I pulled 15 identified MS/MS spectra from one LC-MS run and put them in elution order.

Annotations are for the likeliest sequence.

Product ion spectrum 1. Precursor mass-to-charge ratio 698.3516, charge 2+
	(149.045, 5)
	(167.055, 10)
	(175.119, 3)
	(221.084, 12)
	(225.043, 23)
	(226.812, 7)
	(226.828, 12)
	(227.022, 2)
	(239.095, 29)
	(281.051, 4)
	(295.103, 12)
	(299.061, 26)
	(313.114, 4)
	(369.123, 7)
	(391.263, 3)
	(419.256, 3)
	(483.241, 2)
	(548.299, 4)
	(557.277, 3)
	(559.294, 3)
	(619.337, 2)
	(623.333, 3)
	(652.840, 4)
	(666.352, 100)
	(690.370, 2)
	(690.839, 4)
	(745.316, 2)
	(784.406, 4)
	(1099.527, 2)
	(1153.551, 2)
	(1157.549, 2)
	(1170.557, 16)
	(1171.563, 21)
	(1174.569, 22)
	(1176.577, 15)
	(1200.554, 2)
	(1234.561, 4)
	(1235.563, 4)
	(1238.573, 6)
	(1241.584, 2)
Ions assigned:
m/z 175.119: y1
m/z 559.294: y7
m/z 419.256: b1
m/z 548.299: b2
m/z 619.337: b3
m/z 690.370: b4
m/z 784.406: y10-CH4SO
m/z 391.263: a1
m/z 666.352: precursor-CH4SO++
Assignment: [TMTpro]-NEAAM[Oxidation]AGGGAAR - 0.90
Modified residues: a TMTpro tag on the N-terminus and oxidation on M5; Formula: C49[13C]7H95N17[15N]2O20S; Cleavages seen: 6 of 11; Precursor neutral mass: 1394.689 Da; Residues whose order the peaks leave open: A6-A11

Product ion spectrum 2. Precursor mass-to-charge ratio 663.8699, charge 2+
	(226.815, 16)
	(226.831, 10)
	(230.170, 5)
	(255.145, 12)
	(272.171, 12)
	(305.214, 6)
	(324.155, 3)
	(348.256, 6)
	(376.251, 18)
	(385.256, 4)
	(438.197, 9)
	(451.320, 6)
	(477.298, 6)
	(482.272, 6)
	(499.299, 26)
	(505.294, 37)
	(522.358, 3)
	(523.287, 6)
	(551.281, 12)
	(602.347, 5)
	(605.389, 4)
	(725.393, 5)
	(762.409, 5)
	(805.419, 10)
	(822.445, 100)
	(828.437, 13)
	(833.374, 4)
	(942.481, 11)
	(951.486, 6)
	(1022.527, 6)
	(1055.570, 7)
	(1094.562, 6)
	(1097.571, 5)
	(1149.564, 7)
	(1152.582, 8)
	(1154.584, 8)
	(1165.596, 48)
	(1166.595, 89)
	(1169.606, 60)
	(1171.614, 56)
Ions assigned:
m/z 272.171: y2
m/z 385.256: y3
m/z 499.299: y4
m/z 725.393: y6
m/z 822.445: y7
m/z 951.486: y8
m/z 376.251: b1
m/z 505.294: b2
m/z 602.347: b3
m/z 828.437: b5
m/z 942.481: b6
m/z 1055.570: b7
m/z 255.145: y2-NH3
m/z 482.272: y4-NH3
m/z 805.419: y7-NH3
m/z 348.256: a1
m/z 477.298: a2
m/z 324.155: internal-EPP
m/z 438.197: internal-PPEN
m/z 551.281: internal-PPENL
m/z 305.214: whole tag
Assignment: [TMTpro]-AEPPENLPR - 0.99
Modified residues: a TMTpro tag on the N-terminus; Formula: C52[13C]7H96N14[15N]2O18; Cleavages seen: 6 of 8; Precursor neutral mass: 1325.725 Da; Residues whose order the peaks leave open: P4-E5, P8-R9

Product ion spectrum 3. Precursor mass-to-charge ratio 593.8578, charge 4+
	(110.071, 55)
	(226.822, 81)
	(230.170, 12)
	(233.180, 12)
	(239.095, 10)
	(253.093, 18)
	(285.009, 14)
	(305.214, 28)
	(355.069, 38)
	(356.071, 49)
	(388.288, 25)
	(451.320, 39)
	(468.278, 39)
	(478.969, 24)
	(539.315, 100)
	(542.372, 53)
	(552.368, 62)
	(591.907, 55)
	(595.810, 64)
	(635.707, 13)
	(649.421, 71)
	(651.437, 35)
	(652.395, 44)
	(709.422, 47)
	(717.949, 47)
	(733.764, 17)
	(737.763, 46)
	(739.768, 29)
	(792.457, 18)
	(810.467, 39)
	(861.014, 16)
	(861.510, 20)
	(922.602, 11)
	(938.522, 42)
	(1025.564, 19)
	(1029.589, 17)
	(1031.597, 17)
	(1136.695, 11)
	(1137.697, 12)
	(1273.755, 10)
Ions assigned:
m/z 451.320: y1
m/z 552.368: y2
m/z 651.437: y3
m/z 542.372: y4++
m/z 591.907: y5++
m/z 649.421: y6++
m/z 717.949: y7++
m/z 478.969: y7+++
m/z 861.014: y10++
m/z 468.278: b1
m/z 539.315: b2
m/z 652.395: b3
m/z 709.422: b4
m/z 810.467: b5
m/z 938.522: b6
m/z 595.810: b8++
m/z 792.457: b5-H2O
m/z 253.093: internal-HD
m/z 110.071: imm(H)
m/z 305.214: whole tag
m/z 861.510: y10++ isotope
Assignment: [TMTpro]-YAIGTQHDVK[TMTpro]VTK[TMTpro] - 0.99
Modified residues: a TMTpro tag on the N-terminus, a TMTpro tag on K10 and a TMTpro tag on K13; Formula: C89[13C]21H181N21[15N]6O29; Cleavages seen: 12 of 12; Precursor neutral mass: 2371.402 Da; Residues whose order the peaks leave open: none

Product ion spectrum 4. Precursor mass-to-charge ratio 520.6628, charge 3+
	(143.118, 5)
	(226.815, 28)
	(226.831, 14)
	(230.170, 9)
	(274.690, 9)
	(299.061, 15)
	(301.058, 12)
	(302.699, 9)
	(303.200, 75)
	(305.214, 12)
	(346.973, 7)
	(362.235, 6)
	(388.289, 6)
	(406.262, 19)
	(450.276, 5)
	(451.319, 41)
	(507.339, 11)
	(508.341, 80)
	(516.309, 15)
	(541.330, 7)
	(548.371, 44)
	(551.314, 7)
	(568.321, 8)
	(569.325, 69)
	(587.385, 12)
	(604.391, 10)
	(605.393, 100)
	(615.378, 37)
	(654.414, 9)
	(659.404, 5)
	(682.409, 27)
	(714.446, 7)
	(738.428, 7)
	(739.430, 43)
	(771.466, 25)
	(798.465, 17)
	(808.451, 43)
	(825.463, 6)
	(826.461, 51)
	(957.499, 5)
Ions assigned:
m/z 451.319: y1
m/z 548.371: y2
m/z 274.690: y2++
m/z 362.235: b1
m/z 516.309: b3
m/z 615.378: b4
m/z 714.446: b5
m/z 771.466: b6
m/z 659.404: y3-NH3
m/z 587.385: a4
m/z 305.214: whole tag
Assignment: [TMTpro]-GPGVVGLQPK[TMTpro] - 0.99
Modified residues: a TMTpro tag on the N-terminus and a TMTpro tag on K10; Formula: C59[13C]14H124N14[15N]4O18; Cleavages seen: 7 of 9; Precursor neutral mass: 1558.967 Da; Residues whose order the peaks leave open: P2-G3, L7-Q8
Probably mixed in: [TMTpro]-TYIGSMPGK[TMTpro] [z=3] - y2 508.341, b2 569.325, y3 605.393, b3 682.409, b4 739.430, b5 826.461, b6 957.499

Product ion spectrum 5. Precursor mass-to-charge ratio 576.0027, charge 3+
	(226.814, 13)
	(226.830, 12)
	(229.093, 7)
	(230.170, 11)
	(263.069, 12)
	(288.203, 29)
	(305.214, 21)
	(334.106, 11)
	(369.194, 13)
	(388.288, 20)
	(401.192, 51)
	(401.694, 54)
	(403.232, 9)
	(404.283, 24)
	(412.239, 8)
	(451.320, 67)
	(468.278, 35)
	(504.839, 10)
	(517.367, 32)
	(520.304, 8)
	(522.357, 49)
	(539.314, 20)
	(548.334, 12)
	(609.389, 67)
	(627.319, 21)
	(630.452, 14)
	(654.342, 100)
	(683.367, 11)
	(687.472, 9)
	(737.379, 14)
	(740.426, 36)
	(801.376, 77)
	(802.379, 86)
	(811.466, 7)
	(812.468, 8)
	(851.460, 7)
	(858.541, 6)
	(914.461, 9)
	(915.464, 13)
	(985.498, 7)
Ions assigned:
m/z 288.203: y2
m/z 403.232: y3
m/z 627.319: y5
m/z 404.283: b1
m/z 517.367: b2
m/z 630.452: b3
m/z 687.472: b4
m/z 858.541: b6
m/z 305.214: whole tag
Assignment: [TMTpro]-VLLGNGQISHDLR - 0.90
Modified residues: a TMTpro tag on the N-terminus; Formula: C69[13C]7H129N21[15N]2O22; Cleavages seen: 8 of 12; Precursor neutral mass: 1724.986 Da; Residues whose order the peaks leave open: N5-G6, Q7-I8, S9-H10, L12-R13
Probably mixed in: [TMTpro]-YADM[Oxidation]LAMSAK[TMTpro] [z=3] - y1 451.320, y2 522.357, b2 539.314, y3 609.389, b3 654.342, y4 740.426, b4 801.376, y5 811.466, b5 914.461, b6 985.498

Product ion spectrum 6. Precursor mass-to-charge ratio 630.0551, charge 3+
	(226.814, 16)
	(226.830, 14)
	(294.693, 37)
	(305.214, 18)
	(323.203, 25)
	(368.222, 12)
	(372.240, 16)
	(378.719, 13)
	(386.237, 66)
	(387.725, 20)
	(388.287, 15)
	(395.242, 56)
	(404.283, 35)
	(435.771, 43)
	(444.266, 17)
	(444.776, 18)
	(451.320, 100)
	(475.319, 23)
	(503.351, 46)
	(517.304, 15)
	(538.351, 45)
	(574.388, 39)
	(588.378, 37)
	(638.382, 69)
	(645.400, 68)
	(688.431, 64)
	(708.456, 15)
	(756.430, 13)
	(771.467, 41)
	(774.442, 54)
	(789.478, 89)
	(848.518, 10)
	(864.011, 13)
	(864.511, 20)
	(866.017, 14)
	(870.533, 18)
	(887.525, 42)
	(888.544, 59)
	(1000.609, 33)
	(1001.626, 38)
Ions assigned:
m/z 451.320: y1
m/z 588.378: y2
m/z 294.693: y2++
m/z 645.400: y3
m/z 323.203: y3++
m/z 774.442: y4
m/z 387.725: y4++
m/z 887.525: y5
m/z 444.266: y5++
m/z 1000.609: y6
m/z 404.283: b1
m/z 503.351: b2
m/z 574.388: b3
m/z 688.431: b4
m/z 789.478: b5
m/z 888.544: b6
m/z 1001.626: b7
m/z 756.430: y4-H2O
m/z 378.719: y4-H2O++
m/z 771.467: b5-H2O
m/z 870.533: b6-H2O
m/z 305.214: whole tag
Assignment: [TMTpro]-VVANTVLLEGHK[TMTpro] - 0.99
Modified residues: a TMTpro tag on the N-terminus and a TMTpro tag on K12; Formula: C73[13C]14H148N18[15N]4O23; Cleavages seen: 11 of 11; Precursor neutral mass: 1887.143 Da; Residues whose order the peaks leave open: none

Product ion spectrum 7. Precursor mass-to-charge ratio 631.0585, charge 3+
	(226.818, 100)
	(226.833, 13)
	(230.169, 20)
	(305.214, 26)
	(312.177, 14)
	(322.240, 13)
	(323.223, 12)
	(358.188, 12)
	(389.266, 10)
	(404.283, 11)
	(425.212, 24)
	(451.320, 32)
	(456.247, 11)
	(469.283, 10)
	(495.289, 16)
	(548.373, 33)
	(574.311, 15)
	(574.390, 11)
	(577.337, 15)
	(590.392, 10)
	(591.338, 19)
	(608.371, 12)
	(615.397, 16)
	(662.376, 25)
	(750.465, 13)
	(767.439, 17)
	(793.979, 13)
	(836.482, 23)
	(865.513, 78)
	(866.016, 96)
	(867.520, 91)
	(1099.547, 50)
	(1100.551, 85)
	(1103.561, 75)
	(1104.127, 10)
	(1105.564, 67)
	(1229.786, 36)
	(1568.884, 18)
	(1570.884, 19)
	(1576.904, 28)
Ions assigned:
m/z 389.266: y4++
m/z 1229.786: y8
m/z 615.397: y8++
m/z 750.465: y11++
m/z 591.338: b3
m/z 662.376: b4
m/z 590.392: y2-NH3
m/z 574.311: b3-NH3
m/z 305.214: whole tag
Assignment: [TMTpro]-SQAAPLLEAVK[TMTpro]R - 0.90
Modified residues: a TMTpro tag on the N-terminus and a TMTpro tag on K11; Formula: C72[13C]14H149N19[15N]4O23; Cleavages seen: 4 of 11; Precursor neutral mass: 1890.154 Da; Residues whose order the peaks leave open: Q2-A3, P5-E8, A9-R12

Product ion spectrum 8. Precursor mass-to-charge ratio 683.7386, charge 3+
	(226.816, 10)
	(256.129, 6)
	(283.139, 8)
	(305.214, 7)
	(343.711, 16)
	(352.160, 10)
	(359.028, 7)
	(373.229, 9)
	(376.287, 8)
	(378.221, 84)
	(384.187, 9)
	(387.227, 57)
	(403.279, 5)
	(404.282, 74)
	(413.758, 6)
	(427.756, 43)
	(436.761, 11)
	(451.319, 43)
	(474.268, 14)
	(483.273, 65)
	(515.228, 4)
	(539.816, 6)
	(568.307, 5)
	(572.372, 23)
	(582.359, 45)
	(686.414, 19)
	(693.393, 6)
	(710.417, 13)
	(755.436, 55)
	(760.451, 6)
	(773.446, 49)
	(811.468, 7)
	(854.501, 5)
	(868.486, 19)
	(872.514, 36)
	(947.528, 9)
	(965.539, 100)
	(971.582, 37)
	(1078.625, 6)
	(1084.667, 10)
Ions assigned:
m/z 451.319: y1
m/z 582.359: y2
m/z 710.417: y3
m/z 811.468: y4
m/z 868.486: y5
m/z 965.539: y6
m/z 483.273: y6++
m/z 1078.625: y7
m/z 539.816: y7++
m/z 404.282: b1
m/z 572.372: b3
m/z 686.414: b4
m/z 773.446: b5
m/z 872.514: b6
m/z 971.582: b7
m/z 1084.667: b8
m/z 693.393: y3-NH3
m/z 947.528: y6-H2O
m/z 474.268: y6-H2O++
m/z 755.436: b5-H2O
m/z 854.501: b6-H2O
m/z 376.287: a1
m/z 256.129: internal-PGT
m/z 283.139: internal-PAN
m/z 384.187: internal-PGTQ
m/z 515.228: internal-PGTQM
m/z 568.307: internal-PANSVV
m/z 305.214: whole tag
Assignment: [TMTpro]-VPANSVVIPGTQMK[TMTpro] - 0.99
Modified residues: a TMTpro tag on the N-terminus and a TMTpro tag on K14; Formula: C79[13C]14H159N19[15N]4O25S; Cleavages seen: 12 of 13; Precursor neutral mass: 2048.194 Da; Residues whose order the peaks leave open: P2-A3

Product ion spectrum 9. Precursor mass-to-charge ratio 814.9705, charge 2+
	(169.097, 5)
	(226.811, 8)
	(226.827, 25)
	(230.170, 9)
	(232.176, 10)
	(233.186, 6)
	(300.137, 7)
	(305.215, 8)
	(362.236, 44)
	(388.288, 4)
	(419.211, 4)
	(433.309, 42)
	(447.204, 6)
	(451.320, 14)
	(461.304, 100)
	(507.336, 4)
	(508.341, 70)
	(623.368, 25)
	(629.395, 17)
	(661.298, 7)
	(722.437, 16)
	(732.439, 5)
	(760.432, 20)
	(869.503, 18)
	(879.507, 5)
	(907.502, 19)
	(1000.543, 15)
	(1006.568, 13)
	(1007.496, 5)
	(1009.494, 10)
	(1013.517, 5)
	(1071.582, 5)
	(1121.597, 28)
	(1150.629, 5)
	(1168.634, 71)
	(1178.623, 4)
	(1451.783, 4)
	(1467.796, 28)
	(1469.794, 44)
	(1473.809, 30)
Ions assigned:
m/z 451.320: y1
m/z 508.341: y2
m/z 623.368: y3
m/z 362.236: b1
m/z 1006.568: b6
m/z 1121.597: b7
m/z 1178.623: b8
m/z 433.309: y1-H2O
m/z 305.215: whole tag
Assignment: [TMTpro]-GLM[Oxidation]LDRDGK[TMTpro] - 0.90
Modified residues: a TMTpro tag on the N-terminus, oxidation on M3 and a TMTpro tag on K9; Formula: C57[13C]14H123N15[15N]4O21S; Cleavages seen: 4 of 8; Precursor neutral mass: 1627.926 Da; Residues whose order the peaks leave open: L2-R6

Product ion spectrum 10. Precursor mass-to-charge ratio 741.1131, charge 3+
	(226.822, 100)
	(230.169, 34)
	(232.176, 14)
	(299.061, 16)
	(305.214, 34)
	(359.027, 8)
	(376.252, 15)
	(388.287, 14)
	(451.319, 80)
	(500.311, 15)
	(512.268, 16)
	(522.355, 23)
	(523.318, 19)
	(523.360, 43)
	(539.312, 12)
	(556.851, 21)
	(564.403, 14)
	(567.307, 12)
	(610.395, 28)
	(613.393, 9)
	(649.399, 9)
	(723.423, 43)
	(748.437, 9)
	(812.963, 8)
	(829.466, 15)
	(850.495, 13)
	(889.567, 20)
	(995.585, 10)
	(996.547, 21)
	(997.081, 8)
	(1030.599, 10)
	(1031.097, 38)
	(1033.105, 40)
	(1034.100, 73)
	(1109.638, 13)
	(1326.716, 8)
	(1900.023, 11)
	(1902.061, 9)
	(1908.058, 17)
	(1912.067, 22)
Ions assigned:
m/z 451.319: y1
m/z 564.403: y2
m/z 996.547: y6
m/z 1109.638: y7
m/z 567.307: b2
m/z 500.311: b3++
m/z 556.851: b4++
m/z 613.393: b5++
m/z 829.466: b9++
m/z 539.312: a2
m/z 305.214: whole tag
Assignment: [TMTpro]-FDK[TMTpro]IISSEEIK[TMTpro] - 0.99
Modified residues: a TMTpro tag on the N-terminus, a TMTpro tag on K3 and a TMTpro tag on K11; Formula: C83[13C]21H172N16[15N]6O29; Cleavages seen: 6 of 10; Precursor neutral mass: 2220.317 Da; Residues whose order the peaks leave open: F1-D2, S6-E9

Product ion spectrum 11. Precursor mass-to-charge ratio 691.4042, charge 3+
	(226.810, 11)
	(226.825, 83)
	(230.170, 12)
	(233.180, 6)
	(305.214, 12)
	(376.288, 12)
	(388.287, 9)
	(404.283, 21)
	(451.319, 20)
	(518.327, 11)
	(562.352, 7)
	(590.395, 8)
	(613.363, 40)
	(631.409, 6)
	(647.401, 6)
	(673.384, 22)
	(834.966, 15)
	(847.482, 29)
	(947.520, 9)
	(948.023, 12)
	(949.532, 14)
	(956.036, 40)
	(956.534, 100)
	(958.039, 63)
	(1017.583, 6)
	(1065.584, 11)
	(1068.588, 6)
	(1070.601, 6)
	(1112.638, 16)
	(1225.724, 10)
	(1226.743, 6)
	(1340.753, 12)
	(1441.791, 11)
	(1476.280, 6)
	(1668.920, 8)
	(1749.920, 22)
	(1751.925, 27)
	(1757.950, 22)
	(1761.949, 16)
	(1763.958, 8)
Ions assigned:
m/z 1112.638: y6
m/z 1225.724: y7
m/z 613.363: y7++
m/z 1340.753: y8
m/z 1441.791: y9
m/z 1668.920: y11
m/z 834.966: y11++
m/z 404.283: b1
m/z 518.327: b2
m/z 631.409: b3
m/z 847.482: b5
m/z 590.395: y2-NH3
m/z 376.288: a1
m/z 305.214: whole tag
Assignment: [TMTpro]-VNLTDIYNEVK[TMTpro]R - 0.99
Modified residues: a TMTpro tag on the N-terminus and a TMTpro tag on K11; Formula: C80[13C]14H156N20[15N]4O27; Cleavages seen: 6 of 11; Precursor neutral mass: 2071.191 Da; Residues whose order the peaks leave open: Y7-R12

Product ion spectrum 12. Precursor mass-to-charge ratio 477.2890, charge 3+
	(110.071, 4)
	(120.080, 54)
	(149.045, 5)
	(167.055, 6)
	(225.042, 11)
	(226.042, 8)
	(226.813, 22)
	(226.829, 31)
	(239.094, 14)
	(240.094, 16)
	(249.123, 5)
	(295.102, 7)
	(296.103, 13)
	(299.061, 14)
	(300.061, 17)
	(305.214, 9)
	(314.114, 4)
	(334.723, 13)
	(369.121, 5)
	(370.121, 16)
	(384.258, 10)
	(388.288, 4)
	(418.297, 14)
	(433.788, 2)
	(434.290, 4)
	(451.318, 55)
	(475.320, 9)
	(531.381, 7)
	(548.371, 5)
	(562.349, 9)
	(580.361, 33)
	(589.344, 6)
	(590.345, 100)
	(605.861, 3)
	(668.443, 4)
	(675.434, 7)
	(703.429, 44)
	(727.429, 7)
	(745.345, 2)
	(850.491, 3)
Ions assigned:
m/z 451.318: y1
m/z 580.361: y2
m/z 727.429: y3
m/z 418.297: b1
m/z 475.320: b2
m/z 590.345: b3
m/z 703.429: b4
m/z 850.491: b5
m/z 434.290: y1-NH3
m/z 562.349: a3
m/z 675.434: a4
m/z 120.080: imm(F)
m/z 305.214: whole tag
Assignment: [TMTpro]-LGDLFEK[TMTpro] - 0.99
Modified residues: a TMTpro tag on the N-terminus and a TMTpro tag on K7; Formula: C54[13C]14H110N10[15N]4O18; Cleavages seen: 6 of 6; Precursor neutral mass: 1428.845 Da; Residues whose order the peaks leave open: none

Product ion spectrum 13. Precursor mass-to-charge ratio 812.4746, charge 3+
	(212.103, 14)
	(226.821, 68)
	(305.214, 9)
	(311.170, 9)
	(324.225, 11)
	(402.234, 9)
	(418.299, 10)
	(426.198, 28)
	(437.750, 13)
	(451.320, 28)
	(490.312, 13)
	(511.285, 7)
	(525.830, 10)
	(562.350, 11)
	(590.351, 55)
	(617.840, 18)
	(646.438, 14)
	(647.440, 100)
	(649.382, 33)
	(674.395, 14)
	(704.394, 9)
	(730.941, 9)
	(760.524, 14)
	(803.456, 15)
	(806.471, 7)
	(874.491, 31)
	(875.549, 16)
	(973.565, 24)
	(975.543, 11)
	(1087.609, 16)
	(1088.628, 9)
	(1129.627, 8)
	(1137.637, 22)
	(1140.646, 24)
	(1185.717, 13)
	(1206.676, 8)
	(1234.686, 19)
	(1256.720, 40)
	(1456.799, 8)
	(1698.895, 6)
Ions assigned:
m/z 704.394: y6
m/z 975.543: y9
m/z 1088.628: y10
m/z 1256.720: y12
m/z 1456.799: y14
m/z 1698.895: y16
m/z 490.312: b3++
m/z 525.830: b4++
m/z 590.351: b5++
m/z 674.395: b7++
m/z 730.941: b8++
m/z 806.471: precursor-H2O+++
m/z 426.198: internal-QAEP
m/z 305.214: whole tag
Assignment: [TMTpro]-K[TMTpro]NQAEPAIASLSTLLDR - 0.90
Modified residues: a TMTpro tag on the N-terminus and a TMTpro tag on K1; Formula: C94[13C]14H185N25[15N]4O33; Cleavages seen: 7 of 16; Precursor neutral mass: 2434.402 Da; Residues whose order the peaks leave open: N2-Q3, P6-A7, A9-L11, S12-R17

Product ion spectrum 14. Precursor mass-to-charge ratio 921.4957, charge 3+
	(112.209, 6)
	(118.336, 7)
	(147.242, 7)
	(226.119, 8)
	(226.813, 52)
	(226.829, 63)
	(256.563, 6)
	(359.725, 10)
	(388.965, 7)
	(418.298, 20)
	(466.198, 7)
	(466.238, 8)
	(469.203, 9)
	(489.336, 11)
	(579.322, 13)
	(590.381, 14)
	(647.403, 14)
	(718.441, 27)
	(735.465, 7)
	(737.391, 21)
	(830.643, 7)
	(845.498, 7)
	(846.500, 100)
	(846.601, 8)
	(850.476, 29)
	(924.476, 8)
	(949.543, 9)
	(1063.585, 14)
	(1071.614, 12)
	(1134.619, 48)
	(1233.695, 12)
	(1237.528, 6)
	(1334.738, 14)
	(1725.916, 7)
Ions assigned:
m/z 466.238: y3
m/z 579.322: y4
m/z 737.391: y6
m/z 850.476: y7
m/z 949.543: y8
m/z 1063.585: y9
m/z 1134.619: y10
m/z 1233.695: y11
m/z 1334.738: y12
m/z 418.298: b1
m/z 489.336: b2
m/z 590.381: b3
m/z 647.403: b4
m/z 718.441: b5
m/z 846.500: b6
m/z 1071.614: b9
m/z 226.119: internal-QP
m/z 469.203: internal-PGAAGD
Assignment: [TMTpro]-IATGAQPGAAGDNTVANVISALQYR - 0.99
Modified residues: a TMTpro tag on the N-terminus; Formula: C113[13C]7H197N33[15N]2O39; Cleavages seen: 16 of 24; Precursor neutral mass: 2761.465 Da; Residues whose order the peaks leave open: P7-A9, A10-N13, S20-A21, Q23-R25

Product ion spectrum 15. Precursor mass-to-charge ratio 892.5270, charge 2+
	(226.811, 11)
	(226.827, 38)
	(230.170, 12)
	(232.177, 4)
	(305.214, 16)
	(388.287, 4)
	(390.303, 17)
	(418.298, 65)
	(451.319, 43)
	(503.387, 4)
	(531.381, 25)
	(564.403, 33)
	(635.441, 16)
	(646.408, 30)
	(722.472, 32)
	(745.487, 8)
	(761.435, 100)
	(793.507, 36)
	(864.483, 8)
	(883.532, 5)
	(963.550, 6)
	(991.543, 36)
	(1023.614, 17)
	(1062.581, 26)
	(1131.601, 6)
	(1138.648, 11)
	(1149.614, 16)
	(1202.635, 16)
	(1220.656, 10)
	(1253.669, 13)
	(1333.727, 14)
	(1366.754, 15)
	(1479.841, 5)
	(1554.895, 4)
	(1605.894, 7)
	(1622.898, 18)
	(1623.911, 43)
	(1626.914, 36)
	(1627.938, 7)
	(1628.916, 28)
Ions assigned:
m/z 451.319: y1
m/z 564.403: y2
m/z 635.441: y3
m/z 722.472: y4
m/z 793.507: y5
m/z 1023.614: y7
m/z 1138.648: y8
m/z 1253.669: y9
m/z 1366.754: y10
m/z 418.298: b1
m/z 531.381: b2
m/z 646.408: b3
m/z 761.435: b4
m/z 991.543: b6
m/z 1062.581: b7
m/z 1149.614: b8
m/z 1220.656: b9
m/z 1333.727: b10
m/z 1131.601: b8-H2O
m/z 1202.635: b9-H2O
m/z 390.303: a1
m/z 503.387: a2
m/z 963.550: a6
m/z 305.214: whole tag
Assignment: [TMTpro]-LIDDMVASALK[TMTpro] - 0.99
Modified residues: a TMTpro tag on the N-terminus and a TMTpro tag on K11; Formula: C67[13C]14H140N14[15N]4O23S; Cleavages seen: 9 of 10; Precursor neutral mass: 1783.039 Da; Residues whose order the peaks leave open: M5-V6

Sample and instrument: Species of origin: Bdellovibrio bacteriovorus HD100. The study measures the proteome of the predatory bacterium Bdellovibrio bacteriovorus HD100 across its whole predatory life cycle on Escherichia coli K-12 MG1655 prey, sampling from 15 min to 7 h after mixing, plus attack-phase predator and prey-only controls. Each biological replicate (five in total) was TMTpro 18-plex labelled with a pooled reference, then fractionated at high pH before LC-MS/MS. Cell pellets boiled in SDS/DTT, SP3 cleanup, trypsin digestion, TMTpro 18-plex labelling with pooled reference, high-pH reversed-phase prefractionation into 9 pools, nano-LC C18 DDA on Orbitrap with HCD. The sample: strain: HD100 and K-12 MG1655; material: cell pellet; genotype: wild type; medium: Ca/HEPES buffer. Digestion of the proteins employed trypsin. Instrument | Orbitrap Fusion Lumos.